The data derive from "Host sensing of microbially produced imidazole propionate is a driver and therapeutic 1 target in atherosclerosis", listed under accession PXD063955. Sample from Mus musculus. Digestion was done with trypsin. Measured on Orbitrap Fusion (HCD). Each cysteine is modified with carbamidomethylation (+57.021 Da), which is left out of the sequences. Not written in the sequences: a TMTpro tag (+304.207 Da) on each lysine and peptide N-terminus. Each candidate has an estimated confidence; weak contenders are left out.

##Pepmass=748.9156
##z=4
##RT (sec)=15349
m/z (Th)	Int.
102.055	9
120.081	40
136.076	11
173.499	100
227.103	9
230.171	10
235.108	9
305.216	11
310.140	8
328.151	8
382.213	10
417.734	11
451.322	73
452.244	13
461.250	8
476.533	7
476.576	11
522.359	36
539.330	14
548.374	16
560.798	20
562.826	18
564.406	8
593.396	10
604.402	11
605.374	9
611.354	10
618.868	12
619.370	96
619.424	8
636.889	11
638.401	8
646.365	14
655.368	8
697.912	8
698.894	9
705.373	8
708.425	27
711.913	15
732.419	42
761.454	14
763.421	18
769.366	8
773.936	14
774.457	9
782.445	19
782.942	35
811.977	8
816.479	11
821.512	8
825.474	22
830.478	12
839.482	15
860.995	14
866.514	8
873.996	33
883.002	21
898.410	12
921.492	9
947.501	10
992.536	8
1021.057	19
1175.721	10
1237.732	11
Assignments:
* 102.06 = Imm-E
* 120.08 = Imm-F
* 227.10 = int(PE)
* 235.11 = int(SF)
* 305.22 = whole tag
* 310.14 = int(PET-18)
* 328.15 = int(PET)
* 451.32 = y1
* 522.36 = y2
* 562.83 = b4^2
* 593.40 = y3
* 619.37 = b5^2
* 708.43 = y4
* 732.42 = b7^2
* 773.94 = b8-18^2
* 782.94 = b8^2
* 821.51 = y5
* 830.48 = b9-18^2
* 839.48 = b9^2
* 874.00 = b10-18^2
* 883.00 = b10^2
* 1021.06 = b12^2
* 1237.73 = b5
Best match: KEEEIPETISFEMLDAAK
Chance of being right: 0.99
Also possible: nothing close
Mods: only the fixed ones | Explained intensity: 51% | Protein's organism: Mus musculus | Precursor neutral mass: 2991.633 Da | Residues whose order the peaks leave open: K1-E4, P6-E7, F11-E12